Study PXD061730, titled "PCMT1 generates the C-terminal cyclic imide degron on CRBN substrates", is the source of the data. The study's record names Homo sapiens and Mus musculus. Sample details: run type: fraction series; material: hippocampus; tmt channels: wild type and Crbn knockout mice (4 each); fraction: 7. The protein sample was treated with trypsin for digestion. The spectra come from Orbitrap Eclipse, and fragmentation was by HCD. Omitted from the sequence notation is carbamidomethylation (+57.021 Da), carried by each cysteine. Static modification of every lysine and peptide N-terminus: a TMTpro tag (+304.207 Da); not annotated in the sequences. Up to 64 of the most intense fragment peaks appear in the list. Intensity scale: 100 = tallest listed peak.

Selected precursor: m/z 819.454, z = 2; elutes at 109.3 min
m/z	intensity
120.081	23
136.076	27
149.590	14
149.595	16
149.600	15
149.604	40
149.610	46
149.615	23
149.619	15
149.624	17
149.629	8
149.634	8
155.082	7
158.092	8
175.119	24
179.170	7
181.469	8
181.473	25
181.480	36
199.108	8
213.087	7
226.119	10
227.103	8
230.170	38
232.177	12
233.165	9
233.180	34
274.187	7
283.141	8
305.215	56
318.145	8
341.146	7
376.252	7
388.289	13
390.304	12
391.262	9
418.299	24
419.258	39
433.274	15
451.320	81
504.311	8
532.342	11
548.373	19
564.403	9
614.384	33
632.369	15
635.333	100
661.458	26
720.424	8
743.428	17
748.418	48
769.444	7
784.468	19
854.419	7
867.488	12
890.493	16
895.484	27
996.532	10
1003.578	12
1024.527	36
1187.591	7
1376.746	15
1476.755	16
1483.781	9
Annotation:
- immonium F, 120.08
- immonium Y, 136.08
- tag ion, 305.22
- a1, 391.26
- b1, 419.26
- y1, 451.32
- y2, 614.38
- b3, 635.33
- a4, 720.42
- y3, 743.43
- b4, 748.42
- a5, 867.49
- y4, 890.49
- b5, 895.48
- a6, 996.53
- y5, 1003.58
- b6, 1024.53
- b7, 1187.59
Rank 1: NTDLFEYK
Reliability: high
PTMs: only the fixed ones
Formula: C63[13C]14H118N12[15N]4O22
Matched intensity: 44%
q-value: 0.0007
Termini: one end was not made by the enzyme
Order taken from the database: T2-D3